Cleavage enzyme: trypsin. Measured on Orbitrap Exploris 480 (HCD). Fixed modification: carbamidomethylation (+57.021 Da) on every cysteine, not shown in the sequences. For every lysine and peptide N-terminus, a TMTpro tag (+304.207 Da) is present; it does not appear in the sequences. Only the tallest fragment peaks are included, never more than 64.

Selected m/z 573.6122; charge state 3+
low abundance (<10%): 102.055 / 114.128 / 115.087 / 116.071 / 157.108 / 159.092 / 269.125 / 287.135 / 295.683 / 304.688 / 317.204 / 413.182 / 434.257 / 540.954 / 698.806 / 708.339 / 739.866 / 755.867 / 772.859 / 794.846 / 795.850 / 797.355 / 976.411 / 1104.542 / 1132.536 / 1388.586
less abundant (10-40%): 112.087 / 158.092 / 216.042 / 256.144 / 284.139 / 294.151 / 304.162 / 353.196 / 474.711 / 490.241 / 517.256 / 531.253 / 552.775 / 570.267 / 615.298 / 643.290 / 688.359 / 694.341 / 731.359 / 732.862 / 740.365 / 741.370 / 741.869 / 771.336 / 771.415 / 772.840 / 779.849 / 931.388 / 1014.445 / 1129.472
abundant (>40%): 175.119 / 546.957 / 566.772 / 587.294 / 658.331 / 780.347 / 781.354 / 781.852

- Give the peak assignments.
  175.119 y1
304.162 y2
490.241 y3
587.294 y4
294.151 y4++
658.331 y5
771.415 y6
1014.445 y7
1129.472 y8
643.290 y9++
434.257 b1
295.683 b2++
353.196 b3++
474.711 b4++
531.253 b5++
1132.536 b6
566.772 b6++
615.298 b7++
708.339 b8++
772.859 b9++
157.108 y1-H2O
158.092 y1-NH3
287.135 y2-NH3
570.267 y4-NH3
688.359 b3-NH3
931.388 b4-NH3
1104.542 a6
540.954 precursor-H3PO4+++
256.144 internal PW-CO
284.139 internal PW
413.182 internal PWE
102.055 immonium E
112.087 immonium R-NH3
159.092 immonium W
216.042 immonium Y(ph)

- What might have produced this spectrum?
  ERDY(+79.97)IAPWER (secure, 99%)

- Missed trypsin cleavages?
  missed=1; after R2.

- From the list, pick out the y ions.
  y1, y2, y3, y4, y5, y6, y7, y8 and y9.